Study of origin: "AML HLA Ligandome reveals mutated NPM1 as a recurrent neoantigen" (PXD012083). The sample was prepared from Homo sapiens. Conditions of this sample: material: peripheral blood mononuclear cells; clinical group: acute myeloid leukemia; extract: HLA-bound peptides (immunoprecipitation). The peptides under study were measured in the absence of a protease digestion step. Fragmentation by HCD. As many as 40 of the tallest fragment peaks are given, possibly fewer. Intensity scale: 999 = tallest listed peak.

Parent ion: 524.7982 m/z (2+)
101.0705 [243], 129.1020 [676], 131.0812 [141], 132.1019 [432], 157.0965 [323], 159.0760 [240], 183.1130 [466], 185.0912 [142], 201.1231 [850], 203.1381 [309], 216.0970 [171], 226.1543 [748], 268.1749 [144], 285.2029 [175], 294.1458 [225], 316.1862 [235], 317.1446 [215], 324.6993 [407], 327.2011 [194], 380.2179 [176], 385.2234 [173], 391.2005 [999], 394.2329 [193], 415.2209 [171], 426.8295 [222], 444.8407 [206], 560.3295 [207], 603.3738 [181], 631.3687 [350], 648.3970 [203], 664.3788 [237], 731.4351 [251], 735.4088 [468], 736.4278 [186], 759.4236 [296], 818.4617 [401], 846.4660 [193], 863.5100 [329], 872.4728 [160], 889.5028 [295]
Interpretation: KRFQAQSAL, 99%
Elemental formula: C46H77N15O13; Monoisotopic mass: 1047.5825 Da; Mass error: -0.6 ppm; Intensity explained: 31%; Backbone bonds with an ion: 6 of 8; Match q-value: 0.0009; Protein match: Zinc finger and BTB domain-containing protein 16 (ZBTB16, Q05516); Species: Homo sapiens; Order not shown by the fragments: K1-R2, F3-Q4
Fragment annotation:
132.1019 y1
203.1381 y2
285.2029 b2
560.3295 b4
631.3687 b5
316.1862 b5++
759.4236 b6
380.2179 b6++
846.4660 b7
268.1749 b2-NH3
415.2209 b7-NH3++
603.3738 a5
731.4351 a6
818.4617 a7
101.0705 Q immonium